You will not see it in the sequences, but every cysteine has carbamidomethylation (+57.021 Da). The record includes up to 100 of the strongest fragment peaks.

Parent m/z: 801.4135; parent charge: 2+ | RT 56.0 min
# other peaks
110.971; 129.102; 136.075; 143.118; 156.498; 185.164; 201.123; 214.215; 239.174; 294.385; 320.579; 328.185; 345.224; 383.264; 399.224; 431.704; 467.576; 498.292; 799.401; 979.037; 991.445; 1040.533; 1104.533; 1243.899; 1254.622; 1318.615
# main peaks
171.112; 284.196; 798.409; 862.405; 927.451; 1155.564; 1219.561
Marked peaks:
862.41 → y8
798.41 → y8-CH4SO
284.20 → b3
171.11 → b2
1155.56 → y11-CH4SO
1219.56 → y11
927.45 → y9-CH4SO
1040.53 → y10-CH4SO
991.45 → y9
143.12 → a2
1318.62 → y12
328.19 → internal LVD
1104.53 → y10
383.26 → b4
431.70 → y8^2
498.29 → b5
345.22 → y3
1254.62 → y12-CH4SO
Top hit: AVLVDLEPGTM(ox)DAVR [very high]
Chemical formula: C68H116N18O24S | Theoretical neutral mass: 1600.8131 Da | Precursor mass error: -0.4 ppm | Matched intensity: 78% | Backbone bonds with an ion: 7 of 14 | Protein: Tubulin beta chain (ASPBRDRAFT_41588, A0A1L9UQR6) | Residues: 63-77 | Organism: Aspergillus brasiliensis | Residues the ladder does not order: A1-V2, P8-D12, A13-R15

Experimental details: The biological material was derived from Aspergillus brasiliensis CBS 101740. The sample: strain: CBS 101740; material: conidia; treatment: pulsed light; dose: 1.24 J/cm2. Digestion of the proteins employed trypsin. Analysis was carried out on Q Exactive HF.